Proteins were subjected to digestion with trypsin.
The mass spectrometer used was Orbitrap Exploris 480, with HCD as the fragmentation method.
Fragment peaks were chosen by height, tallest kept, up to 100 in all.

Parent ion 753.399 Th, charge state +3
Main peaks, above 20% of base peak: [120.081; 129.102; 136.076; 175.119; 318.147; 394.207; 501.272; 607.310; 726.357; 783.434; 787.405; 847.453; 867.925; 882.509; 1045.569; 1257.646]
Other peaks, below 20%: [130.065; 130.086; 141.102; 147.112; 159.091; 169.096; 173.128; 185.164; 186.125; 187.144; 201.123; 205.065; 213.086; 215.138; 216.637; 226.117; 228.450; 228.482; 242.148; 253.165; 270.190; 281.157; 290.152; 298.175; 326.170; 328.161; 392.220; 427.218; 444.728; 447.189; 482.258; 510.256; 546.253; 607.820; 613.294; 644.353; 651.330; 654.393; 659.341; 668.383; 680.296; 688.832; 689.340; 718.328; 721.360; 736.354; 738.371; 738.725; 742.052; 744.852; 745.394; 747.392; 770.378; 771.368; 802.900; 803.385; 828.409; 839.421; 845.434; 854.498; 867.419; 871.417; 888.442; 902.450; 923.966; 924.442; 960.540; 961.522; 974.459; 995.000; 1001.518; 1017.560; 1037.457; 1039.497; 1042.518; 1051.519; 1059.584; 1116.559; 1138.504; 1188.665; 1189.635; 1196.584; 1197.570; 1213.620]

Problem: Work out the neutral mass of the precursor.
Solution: 2257.175 Da, i.e. (m/z − 1.00728) × 3.

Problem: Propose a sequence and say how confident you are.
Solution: LRAALEEVYPDLTPEETRR
Confidence in the match: near certain, 99%

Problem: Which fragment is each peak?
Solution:
136.076 → immonium Y
175.119 → y1
187.144 → internal LT-CO
213.086 → internal PD
215.138 → internal LT
216.637 → y3^2
253.165 → b2-NH3
270.190 → b2
281.157 → y4^2
326.170 → internal PDL
392.220 → b7^2
394.207 → y6^2
427.218 → internal PDLT
444.728 → y7^2
501.272 → y8^2
607.310 → y10^2
613.294 → internal PEETR
654.393 → b6
688.832 → y11^2
738.371 → y12^2
747.392 → parent-H2O^3
770.378 → y6-NH3
783.434 → b7
787.405 → y6
802.900 → y13^2
867.419 → y14^2
871.417 → y7-NH3
882.509 → b8
888.442 → y7
923.966 → y15^2
995.000 → y17^2
1001.518 → y8
1042.518 → b18^2
1045.569 → b9
1116.559 → y9
1196.584 → y10-NH3
1213.620 → y10
1257.646 → b11